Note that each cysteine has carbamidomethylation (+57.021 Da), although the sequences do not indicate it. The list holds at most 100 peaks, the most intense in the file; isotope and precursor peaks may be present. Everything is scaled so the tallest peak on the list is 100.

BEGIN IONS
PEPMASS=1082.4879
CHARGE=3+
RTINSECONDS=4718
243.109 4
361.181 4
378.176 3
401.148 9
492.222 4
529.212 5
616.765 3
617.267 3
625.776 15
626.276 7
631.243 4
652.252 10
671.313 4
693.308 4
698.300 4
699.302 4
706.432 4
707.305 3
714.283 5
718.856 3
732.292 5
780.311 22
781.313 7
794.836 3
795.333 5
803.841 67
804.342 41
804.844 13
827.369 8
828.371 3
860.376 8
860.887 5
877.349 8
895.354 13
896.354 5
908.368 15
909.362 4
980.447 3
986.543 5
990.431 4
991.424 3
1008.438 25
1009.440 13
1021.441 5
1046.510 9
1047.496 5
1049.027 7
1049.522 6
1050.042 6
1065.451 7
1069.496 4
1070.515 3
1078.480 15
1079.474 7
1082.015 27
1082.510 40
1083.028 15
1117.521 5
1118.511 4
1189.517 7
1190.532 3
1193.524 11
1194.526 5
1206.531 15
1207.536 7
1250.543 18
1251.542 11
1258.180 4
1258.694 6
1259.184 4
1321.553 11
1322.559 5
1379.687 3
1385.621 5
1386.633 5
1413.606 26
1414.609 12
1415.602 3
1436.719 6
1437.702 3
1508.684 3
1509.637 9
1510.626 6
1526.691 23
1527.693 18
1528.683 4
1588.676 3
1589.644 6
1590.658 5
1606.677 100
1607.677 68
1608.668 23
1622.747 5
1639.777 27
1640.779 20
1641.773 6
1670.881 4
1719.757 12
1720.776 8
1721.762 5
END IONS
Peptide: N(+0.98)HTYNTYIGQGYIIPGMDQGLQGACMGER
Confidence in the match: firm
Mods: deamidation on N1; Calculated mass: 3244.4376 Da; Error: +1.3 ppm; Share of listed intensity explained: 77%; Bond coverage: 20 of 28; From protein: Peptidyl-prolyl cis-trans isomerase FKBP10 (FKBP10, Q96AY3); Taxon: Homo sapiens; Stretches of unproven order: N1-N5, G16-M17, G23-A24, G27-R29
Matched peaks: 1606.677: y15; 1607.677: y15 iso1; 803.841: y15(2+); 804.342: y15(2+) iso1; 1639.777: b14; 1413.606: b12; 1008.438: b8; 1526.691: b13; 1608.668: y15 iso2; 780.311: y7; 1640.779: b14 iso1; 1250.543: b11; 1527.693: b13 iso1; 1078.480: y10; 625.776: b11(2+); 908.368: y8; 1206.531: y11; 804.844: y15(2+) iso2; 895.354: b7; 1009.440: b8 iso1; 1414.609: b12 iso1; 1719.757: y16; 1193.524: b10; 1321.553: y12; 1251.542: b11 iso1; 652.252: y5; 1509.637: y14; 401.148: internal PGMD; 877.349: b7-H2O; 860.376: y16(2+); 1207.536: y11 iso1; 1189.517: y11-NH3; 626.276: b11(2+) iso1; 781.313: y7 iso1; 1079.474: y10 iso1; 1065.451: b9; 1641.773: b14 iso2; 1589.644: y15-NH3; 795.333: y15-NH3(2+); 732.292: b6; 1021.441: y9; 1194.526: b10 iso1; 1322.559: y12 iso1; 1590.658: y15-NH3 iso1; 896.354: b7 iso1; 714.283: b6-H2O; 1622.747: b14-NH3; 990.431: b8-H2O; 631.243: b5; 361.181: y3; 243.109: internal GQG; 492.222: y4; 698.300: b12-H2O(2+); 1415.602: b12 iso2; 616.765: b11-H2O(2+); 794.836: y15-H2O(2+); 707.305: b12(2+); 980.447: a8; 1588.676: y15-H2O; 1508.684: b13-H2O; 617.267: b11-H2O(2+) iso1

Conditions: Sample species: Homo sapiens. Recorded for this sample: material: lung tissue; clinical group: lung adenocarcinoma tumor; method: nanoLC-MS/MS, Q Exactive Plus, data-dependent, label-free. Proteins were digested with trypsin. Fragmentation | HCD.